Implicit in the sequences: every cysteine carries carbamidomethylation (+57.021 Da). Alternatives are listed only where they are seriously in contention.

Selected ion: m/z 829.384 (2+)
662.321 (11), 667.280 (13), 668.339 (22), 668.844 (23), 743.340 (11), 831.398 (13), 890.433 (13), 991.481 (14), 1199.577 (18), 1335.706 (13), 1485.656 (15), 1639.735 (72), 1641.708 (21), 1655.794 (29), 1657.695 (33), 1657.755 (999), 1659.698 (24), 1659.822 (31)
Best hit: ATGNDHATIDNNATSR (90%)
Modified residues: none; Elemental formula: C64H104N24O28; Cleavages seen: 5 of 15
Marked peaks: y6 (662.321), y8 (890.433), y9 (991.481), y11 (1199.577), y14 (1485.656), y14++ (743.340), b7 (667.280), p (1657.755)

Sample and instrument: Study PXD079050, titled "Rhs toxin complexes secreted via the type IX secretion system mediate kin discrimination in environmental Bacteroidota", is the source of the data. The specimen is from Chryseobacterium nematophagum. Conditions of this sample: material: culture supernatant (secreted proteins); time: overnight culture; extract: TCA precipitation. The protease here was trypsin. Instrument used: timsTOF HT.